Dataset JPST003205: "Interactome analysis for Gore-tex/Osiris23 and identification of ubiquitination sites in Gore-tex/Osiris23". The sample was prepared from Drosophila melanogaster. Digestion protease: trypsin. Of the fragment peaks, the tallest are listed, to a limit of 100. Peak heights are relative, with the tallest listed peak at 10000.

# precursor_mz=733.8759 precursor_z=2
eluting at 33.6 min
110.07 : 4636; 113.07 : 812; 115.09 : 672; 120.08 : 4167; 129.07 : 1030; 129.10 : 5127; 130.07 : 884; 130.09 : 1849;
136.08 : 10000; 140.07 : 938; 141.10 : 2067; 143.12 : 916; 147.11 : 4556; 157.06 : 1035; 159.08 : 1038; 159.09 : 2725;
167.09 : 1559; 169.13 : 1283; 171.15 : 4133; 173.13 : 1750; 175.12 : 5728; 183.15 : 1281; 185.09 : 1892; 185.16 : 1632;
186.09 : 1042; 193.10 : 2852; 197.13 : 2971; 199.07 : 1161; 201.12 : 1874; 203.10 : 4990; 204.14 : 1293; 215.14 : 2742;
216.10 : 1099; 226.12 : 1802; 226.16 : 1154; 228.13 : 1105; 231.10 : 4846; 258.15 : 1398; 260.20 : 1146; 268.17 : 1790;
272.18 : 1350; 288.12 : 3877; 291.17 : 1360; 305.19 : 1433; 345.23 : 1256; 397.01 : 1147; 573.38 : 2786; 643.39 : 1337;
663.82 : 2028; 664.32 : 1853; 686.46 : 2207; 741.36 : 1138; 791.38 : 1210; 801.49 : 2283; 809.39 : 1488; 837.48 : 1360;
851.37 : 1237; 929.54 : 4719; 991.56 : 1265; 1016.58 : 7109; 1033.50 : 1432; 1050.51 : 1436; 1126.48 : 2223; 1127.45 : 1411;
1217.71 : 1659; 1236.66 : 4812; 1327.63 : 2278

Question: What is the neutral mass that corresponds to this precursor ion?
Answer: 1465.737 Da, from (m/z − 1.00728) × 2.

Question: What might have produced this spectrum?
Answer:
1) TEGYSGADISIVVR [99%]

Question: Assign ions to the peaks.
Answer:
- imm. Y, 136.08
- y10, 1016.58
- y1, 175.12
- a2, 203.10
- b2, 231.10
- y12, 1236.66
- y9, 929.54
- b3, 288.12
- y5, 573.38
- y7, 801.49
- y6, 686.46
- int. SGA, 216.10

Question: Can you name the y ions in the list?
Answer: y1, y5, y6, y7, y9, y10 and y12.

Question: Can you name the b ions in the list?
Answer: b2 and b3.